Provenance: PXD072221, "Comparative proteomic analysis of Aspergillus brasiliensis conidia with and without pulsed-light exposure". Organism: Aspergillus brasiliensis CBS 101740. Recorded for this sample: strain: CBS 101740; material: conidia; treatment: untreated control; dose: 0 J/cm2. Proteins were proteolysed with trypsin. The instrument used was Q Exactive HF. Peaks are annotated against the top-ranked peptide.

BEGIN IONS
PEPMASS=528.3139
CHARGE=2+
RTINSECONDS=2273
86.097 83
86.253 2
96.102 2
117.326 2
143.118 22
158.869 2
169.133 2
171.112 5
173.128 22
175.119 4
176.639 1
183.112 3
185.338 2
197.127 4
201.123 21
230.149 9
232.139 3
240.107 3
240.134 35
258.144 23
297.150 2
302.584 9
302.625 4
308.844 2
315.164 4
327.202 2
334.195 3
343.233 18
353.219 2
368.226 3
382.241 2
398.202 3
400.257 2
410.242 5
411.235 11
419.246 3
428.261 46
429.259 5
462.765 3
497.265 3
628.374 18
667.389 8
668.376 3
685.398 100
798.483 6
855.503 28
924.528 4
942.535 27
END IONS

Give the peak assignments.
175.119: y1 +R, 232.139: y2 +G, 428.261: y4 +PV, 685.398: y7 +GTV, 798.483: y8 +I, 855.503: y9 +G, 942.535: y10 +S, 201.123: b2 +IS, 258.144: b3 +G, 411.235: y4-NH3, 667.389: y7-H2O, 668.376: y7-NH3, 334.195: y7-H2O++, 419.246: y9-H2O++, 924.528: y10-H2O, 462.765: y10-H2O++, 183.112: b2-H2O, 240.134: b3-H2O, 353.219: b4-H2O, 410.242: b5-H2O, 173.128: a2, 230.149: a3, 143.118: int GI-CO, 169.133: int VP-CO, 171.112: int GI, 197.127: int VP, 315.164: int SGIG, 86.097: imm(L/I)

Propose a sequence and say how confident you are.
ISGIGTVPVGR, very strong

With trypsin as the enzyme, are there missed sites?
There are none.